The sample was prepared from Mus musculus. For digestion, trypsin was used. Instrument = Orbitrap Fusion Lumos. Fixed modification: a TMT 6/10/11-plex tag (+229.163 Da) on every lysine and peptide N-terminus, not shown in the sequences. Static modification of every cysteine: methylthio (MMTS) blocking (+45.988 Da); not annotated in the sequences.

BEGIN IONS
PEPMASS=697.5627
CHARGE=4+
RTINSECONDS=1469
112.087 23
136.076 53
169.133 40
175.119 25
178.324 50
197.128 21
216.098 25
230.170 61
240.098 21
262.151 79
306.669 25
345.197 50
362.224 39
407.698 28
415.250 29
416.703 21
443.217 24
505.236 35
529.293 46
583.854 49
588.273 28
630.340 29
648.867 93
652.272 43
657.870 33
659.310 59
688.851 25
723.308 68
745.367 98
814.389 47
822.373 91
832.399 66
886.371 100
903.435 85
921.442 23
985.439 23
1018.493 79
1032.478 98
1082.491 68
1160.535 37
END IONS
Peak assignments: 112.087 (imm R-17), 136.076 (imm Y), 169.133 (internal PV-28), 175.119 (y1), 197.128 (internal PV), 216.098 (internal NT), 230.170 (whole tag), 262.151 (y2), 415.250 (b2), 505.236 (y4), 529.293 (b3), 588.273 (y5-64), 630.340 (b4), 652.272 (y5), 659.310 (y6-64), 723.308 (y6), 745.367 (b5), 814.389 (b6-18), 822.373 (y7-64), 832.399 (b6), 886.371 (y7), 903.435 (b7), 921.442 (y8-64), 985.439 (y8), 1018.493 (y9-64), 1032.478 (b8), 1082.491 (y9), 1160.535 (b9)
Leading candidate: GQNTDSAEQSQGSDAPVYAM[+15.9949]QDSR
Certainty: very high, 99%
Mods: oxidation on M20 | Theoretical neutral mass: 2786.2252 Da | Mass error: -1.3 ppm | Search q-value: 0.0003 | Source protein: Xin actin-binding repeat-containing protein 1 (Xirp1, O70373) | Protein's organism: Mus musculus | Order taken from the database: G1-Q2, S10-A15, Q21-D22